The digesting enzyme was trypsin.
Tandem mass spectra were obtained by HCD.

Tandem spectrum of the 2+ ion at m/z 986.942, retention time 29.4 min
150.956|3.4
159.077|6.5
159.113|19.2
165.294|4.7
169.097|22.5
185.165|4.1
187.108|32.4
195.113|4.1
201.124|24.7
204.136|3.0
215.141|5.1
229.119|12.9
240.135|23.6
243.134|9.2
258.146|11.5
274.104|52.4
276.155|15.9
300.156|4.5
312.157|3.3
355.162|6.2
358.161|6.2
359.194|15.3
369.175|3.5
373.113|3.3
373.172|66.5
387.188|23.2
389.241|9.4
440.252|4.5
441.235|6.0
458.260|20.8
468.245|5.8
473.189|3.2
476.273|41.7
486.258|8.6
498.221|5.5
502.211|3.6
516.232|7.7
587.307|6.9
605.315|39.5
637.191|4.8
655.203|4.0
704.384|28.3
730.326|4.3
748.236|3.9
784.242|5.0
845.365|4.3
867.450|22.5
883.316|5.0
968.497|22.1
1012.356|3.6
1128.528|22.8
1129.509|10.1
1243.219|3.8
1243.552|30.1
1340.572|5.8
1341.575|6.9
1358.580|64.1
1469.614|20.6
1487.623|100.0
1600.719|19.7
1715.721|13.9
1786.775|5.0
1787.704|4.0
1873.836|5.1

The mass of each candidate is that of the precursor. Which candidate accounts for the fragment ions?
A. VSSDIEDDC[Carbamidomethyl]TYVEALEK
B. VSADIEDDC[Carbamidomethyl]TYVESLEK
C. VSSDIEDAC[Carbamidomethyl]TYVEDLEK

Option B. Matches (b and y ions) = 5 for A, 19 for B and 7 for C.

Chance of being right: 0.99
What each peak is:
- 276.155: y2
- 389.241: y3
- 476.273: y4
- 605.315: y5
- 704.384: y6
- 867.450: y7
- 968.497: y8
- 1128.528: y9
- 1243.552: y10
- 1358.580: y11
- 1487.623: y12
- 1600.719: y13
- 1715.721: y14
- 1786.775: y15
- 187.108: b2
- 258.146: b3
- 373.172: b4
- 486.258: b5
- 730.326: b7
- 458.260: y4-18
- 587.307: y5-18
- 1340.572: y11-18
- 1469.614: y12-18
- 169.097: b2-18
- 240.135: b3-18
- 355.162: b4-18
- 468.245: b5-18
- 159.113: a2
- 159.077: internal SA
- 201.124: internal SL
- 215.141: internal IE-28
- 229.119: internal DI
- 243.134: internal IE
- 274.104: internal SAD
- 300.156: internal ADI
- 358.161: internal DIE
- 387.188: internal SADI
- 473.189: internal DIED
- 1341.575: y11-18+i